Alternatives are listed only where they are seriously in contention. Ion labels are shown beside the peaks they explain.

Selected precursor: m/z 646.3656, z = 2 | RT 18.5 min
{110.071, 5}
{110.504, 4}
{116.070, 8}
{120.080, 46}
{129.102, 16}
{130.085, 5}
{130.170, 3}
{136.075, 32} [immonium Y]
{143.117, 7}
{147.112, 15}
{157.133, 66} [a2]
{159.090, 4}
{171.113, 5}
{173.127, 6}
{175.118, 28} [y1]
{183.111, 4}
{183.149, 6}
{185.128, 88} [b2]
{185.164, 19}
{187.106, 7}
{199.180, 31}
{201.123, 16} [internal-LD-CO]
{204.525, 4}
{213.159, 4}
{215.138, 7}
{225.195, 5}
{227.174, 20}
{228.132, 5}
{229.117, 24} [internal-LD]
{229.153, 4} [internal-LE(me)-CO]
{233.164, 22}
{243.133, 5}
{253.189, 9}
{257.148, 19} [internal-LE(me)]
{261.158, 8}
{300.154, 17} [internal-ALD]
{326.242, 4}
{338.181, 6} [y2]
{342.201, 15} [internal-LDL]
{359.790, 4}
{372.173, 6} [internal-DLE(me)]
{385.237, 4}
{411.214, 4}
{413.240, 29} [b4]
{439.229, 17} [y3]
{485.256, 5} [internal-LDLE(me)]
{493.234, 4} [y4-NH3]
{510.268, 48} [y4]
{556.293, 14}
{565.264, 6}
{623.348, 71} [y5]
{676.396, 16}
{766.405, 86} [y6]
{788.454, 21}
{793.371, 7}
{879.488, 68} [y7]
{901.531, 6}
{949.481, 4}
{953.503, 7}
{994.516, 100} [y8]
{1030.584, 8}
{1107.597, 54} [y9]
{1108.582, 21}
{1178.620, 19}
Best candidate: LALDLE(me)IATYR
Chance of being right: 75%
Other possibilities: LALDIE(me)IATYR, probability 15%
These differ only by I and L, which have the same mass.
Precursor neutral mass: 1290.717 Da

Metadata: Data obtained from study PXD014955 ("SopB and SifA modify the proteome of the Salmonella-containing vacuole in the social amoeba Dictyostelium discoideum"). The study's record names Dictyostelium discoideum and Salmonella enterica subsp. enterica serovar Typhimurium str. 14028S. Digestion protease: trypsin. The instrument was Q Exactive, and the fragmentation method was HCD.